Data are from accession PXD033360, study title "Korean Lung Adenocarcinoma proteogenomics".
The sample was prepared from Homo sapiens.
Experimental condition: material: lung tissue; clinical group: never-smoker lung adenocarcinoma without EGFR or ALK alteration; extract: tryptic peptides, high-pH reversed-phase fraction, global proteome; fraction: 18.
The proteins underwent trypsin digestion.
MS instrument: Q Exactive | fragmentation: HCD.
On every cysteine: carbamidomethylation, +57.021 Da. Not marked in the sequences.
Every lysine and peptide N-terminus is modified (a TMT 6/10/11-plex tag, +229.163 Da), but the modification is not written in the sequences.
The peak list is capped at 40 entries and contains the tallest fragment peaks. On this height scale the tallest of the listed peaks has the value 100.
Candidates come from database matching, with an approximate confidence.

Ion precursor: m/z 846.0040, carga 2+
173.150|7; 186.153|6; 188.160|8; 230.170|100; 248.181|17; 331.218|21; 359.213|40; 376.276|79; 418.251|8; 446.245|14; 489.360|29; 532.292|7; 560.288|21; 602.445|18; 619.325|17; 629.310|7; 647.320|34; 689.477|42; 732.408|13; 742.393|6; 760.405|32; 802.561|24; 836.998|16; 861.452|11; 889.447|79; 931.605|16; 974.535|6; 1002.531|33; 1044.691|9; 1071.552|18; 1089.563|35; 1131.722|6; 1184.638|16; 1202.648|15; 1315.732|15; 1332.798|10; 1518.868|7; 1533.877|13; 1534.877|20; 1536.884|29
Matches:
1. ESNSLEISLIK, probability 0.99
PTMs: only the fixed ones; Formula: C69[13C]8H133N15[15N]2O24; Precursor mass error: +0.9 ppm; Share of listed intensity explained: 88%; From protein: NudC domain-containing protein 1 (NUDCD1, Q96RS6); Protein positions: 340-350; Protein's organism: Homo sapiens; Observed mass: 1689.993 Da; Stretches of unproven order: none
Fragment annotation:
173.150|7 ?; 186.153|6 ?; 188.160|8 ?; 230.170|100 tag ion; 248.181|17 ?; 331.218|21 a1+; 359.213|40 b1+; 376.276|79 y1+; 418.251|8 a2+; 446.245|14 b2+; 489.360|29 y2+; 532.292|7 a3+; 560.288|21 b3+; 602.445|18 y3+; 619.325|17 a4+; 629.310|7 b4-H2O+; 647.320|34 b4+; 689.477|42 y4+; 732.408|13 a5+; 742.393|6 b5-H2O+; 760.405|32 b5+; 802.561|24 y5+; 836.998|16 precursor-H2O++; 861.452|11 a6+; 889.447|79 b6+; 931.605|16 y6+; 974.535|6 a7+; 1002.531|33 b7+; 1044.691|9 y7+; 1071.552|18 b8-H2O+; 1089.563|35 b8+; 1131.722|6 y8+; 1184.638|16 b9-H2O+; 1202.648|15 b9+; 1315.732|15 b10+; 1332.798|10 y10+; 1518.868|7 ?; 1533.877|13 ?; 1534.877|20 ?; 1536.884|29 ?